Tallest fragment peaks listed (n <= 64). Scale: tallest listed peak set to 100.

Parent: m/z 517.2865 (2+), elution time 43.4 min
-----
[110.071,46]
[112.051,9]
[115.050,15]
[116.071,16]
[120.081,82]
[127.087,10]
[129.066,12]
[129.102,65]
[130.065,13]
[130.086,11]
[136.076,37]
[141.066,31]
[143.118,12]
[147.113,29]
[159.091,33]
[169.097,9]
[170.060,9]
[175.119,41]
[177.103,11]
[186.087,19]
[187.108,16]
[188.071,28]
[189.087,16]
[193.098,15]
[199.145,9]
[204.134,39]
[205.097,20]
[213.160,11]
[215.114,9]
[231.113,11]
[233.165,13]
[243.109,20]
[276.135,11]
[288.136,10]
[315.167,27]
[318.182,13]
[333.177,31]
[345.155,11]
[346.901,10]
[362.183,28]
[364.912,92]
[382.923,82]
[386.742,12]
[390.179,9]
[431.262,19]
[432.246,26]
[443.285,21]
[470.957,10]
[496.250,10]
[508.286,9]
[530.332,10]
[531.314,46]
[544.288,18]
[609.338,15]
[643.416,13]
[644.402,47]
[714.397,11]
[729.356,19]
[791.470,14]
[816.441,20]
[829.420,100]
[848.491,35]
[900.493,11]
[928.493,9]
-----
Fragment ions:
immonium F	120.081
y1-H2O	129.102
y6	644.402
y5	531.314
y2	204.134
y8	848.491
y3	333.177
y1	147.113
a5	362.183
y3-H2O	315.167
y4	432.246
b4	243.109
b3	186.087
y2-NH3	187.108
b2	115.050
y7	791.470
GFI internal	318.182
AGF internal	276.135
y1-NH3	130.086
p-H2O++	508.286
b5	390.179
a4	215.114
Proposed sequence: GGAGFIVVEGK (99%)
Modifications: none | Elemental formula: C47H76N12O14 | Intensity explained: 40% | Cleavages seen: 9 of 10 | Measured neutral mass: 1032.558 Da

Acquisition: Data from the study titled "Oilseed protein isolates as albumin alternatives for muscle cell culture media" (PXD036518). The study tests bulk oilseed protein isolates from rapeseed, cottonseed and soybean as cheap replacements for recombinant albumin in serum-free media for bovine muscle stem cells. The isolates were characterized by shotgun proteomics to relate their protein composition to their function in culture. Sample conditions: organism: Brassica napus; material: rapeseed protein isolate; extract: alkaline extraction, acid precipitation, soluble at pH 7.2, ultrafiltration 3 kDa. Digestion protease: trypsin. Instrument: Orbitrap Exploris 480, HCD.